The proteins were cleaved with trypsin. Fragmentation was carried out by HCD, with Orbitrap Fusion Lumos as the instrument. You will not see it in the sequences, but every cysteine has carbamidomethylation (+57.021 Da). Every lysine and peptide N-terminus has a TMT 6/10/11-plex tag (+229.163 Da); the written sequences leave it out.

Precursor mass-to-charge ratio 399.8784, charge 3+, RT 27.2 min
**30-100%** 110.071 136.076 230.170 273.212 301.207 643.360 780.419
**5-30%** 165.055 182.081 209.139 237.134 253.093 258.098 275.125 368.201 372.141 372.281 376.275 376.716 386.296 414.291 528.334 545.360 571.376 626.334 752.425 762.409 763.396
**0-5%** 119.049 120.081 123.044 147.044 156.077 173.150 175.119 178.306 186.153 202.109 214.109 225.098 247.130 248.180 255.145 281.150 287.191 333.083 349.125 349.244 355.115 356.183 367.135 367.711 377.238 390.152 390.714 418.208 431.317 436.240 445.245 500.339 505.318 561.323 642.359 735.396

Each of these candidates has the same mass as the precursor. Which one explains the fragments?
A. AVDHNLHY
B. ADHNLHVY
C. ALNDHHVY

Candidate C.

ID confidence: very high, 99%
Annotated peaks: 643.360: b4, 301.207: b1, 230.170: whole tag, 110.071: immonium H, 136.076: immonium Y, 273.212: a1, 780.419: b5, 414.291: b2, 182.081: y1, 752.425: a5, 528.334: b3, 626.334: b4-NH3, 209.139: HV-CO internal, 386.296: a2, 275.125: HH internal, 237.134: HV internal, 762.409: b5-H2O, 253.093: DH internal, 763.396: b5-NH3, 247.130: HH-CO internal, 500.339: a3, 390.152: DHH internal, 418.208: y3, 225.098: DH-CO internal, 281.150: y2, 390.714: b5^2+, 367.135: NDH internal